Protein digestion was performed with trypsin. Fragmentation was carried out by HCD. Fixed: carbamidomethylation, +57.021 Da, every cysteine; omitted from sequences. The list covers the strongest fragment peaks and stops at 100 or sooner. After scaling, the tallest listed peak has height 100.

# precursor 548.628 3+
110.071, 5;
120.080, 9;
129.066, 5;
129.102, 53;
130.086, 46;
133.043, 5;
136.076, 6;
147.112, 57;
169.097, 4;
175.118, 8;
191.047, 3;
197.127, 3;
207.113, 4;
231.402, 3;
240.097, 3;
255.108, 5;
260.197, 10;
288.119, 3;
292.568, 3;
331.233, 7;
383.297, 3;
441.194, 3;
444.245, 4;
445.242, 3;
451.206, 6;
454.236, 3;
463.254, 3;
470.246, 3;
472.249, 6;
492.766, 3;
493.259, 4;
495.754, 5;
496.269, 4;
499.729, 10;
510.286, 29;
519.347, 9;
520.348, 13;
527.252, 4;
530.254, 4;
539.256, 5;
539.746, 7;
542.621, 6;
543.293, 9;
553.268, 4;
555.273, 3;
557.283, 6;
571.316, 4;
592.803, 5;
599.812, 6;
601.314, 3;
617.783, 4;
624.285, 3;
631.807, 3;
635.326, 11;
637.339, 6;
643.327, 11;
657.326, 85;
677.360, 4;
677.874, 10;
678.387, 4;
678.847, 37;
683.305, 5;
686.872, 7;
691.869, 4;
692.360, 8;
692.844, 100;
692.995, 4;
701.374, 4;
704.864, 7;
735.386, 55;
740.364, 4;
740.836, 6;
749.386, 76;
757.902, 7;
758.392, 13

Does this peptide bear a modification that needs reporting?
Nope.

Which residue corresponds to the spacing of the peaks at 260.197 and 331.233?
Here the gap is 71.036, a match for alanine (A) with its residue mass of 71.037.

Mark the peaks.
m/z 147.112: y1
m/z 260.197: y2
m/z 331.233: y3
m/z 637.339: y11++
m/z 686.872: y12++
m/z 510.286: y13+++
m/z 472.249: b4
m/z 571.316: b5
m/z 492.766: b8++
m/z 557.283: b9++
m/z 592.803: b10++
m/z 657.326: b11++
m/z 692.844: b12++
m/z 749.386: b13++
m/z 129.102: y1-H2O
m/z 130.086: y1-NH3
m/z 643.327: y6-NH3
m/z 677.874: y12-H2O++
m/z 255.108: b2-NH3
m/z 454.236: b4-H2O
m/z 542.621: parent-H2O+++

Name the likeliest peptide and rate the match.
DRVTVQEREAEALK
Match confidence: confident